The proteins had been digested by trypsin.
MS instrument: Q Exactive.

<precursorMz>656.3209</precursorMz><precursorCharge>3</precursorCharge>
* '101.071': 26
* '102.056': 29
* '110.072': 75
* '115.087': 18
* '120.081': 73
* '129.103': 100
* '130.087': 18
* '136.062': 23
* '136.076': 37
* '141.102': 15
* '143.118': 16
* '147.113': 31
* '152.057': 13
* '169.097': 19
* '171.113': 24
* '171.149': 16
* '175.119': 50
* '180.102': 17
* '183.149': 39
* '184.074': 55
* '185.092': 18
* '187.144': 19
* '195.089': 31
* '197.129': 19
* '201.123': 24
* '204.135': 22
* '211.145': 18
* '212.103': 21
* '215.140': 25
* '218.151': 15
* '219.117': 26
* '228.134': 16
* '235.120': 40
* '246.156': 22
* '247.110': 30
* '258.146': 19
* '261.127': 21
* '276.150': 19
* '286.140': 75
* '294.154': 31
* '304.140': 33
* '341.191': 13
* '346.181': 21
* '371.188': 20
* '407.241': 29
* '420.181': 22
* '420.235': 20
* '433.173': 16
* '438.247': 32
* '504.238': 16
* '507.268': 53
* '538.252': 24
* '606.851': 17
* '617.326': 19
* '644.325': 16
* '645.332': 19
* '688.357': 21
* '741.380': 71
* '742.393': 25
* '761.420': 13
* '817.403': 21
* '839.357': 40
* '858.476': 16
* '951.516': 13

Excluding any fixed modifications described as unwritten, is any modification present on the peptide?
Yes, the following: oxidation on M5 and phosphorylation on S14.

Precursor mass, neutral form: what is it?
The value is 1965.941 Da, the product of (m/z − 1.00728) and 3.

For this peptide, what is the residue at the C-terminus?
Lysine, K.

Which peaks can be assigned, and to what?
y1 147.113
y2 204.135
y3 341.191
y4 438.247
y7 839.357
y7++ 420.181
b2 171.113
b3 286.140
b6 645.332
y1-H2O 129.103
y1-NH3 130.087
y4-H2O 420.235
y5-H3PO4 507.268
y6-H3PO4 644.325
y7-H3PO4 741.380
y9-H3PO4 951.516
a2 143.118
a3 258.146
M[Oxidation]VV internal 346.181
GDLM[Oxidation] internal 433.173
immonium H 110.072

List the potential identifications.
LGDLM[Oxidation]VVSSPIPHS[Phospho]PHGK
Posterior probability: 99%
Competing matches: none close

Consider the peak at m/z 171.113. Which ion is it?
The ion b2 gives the peak at m/z 171.113; it corresponds to the first 2 residues (LG), charge 1+.

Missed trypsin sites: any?
Missed sites: 0.

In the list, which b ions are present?
b2, b3 and b6.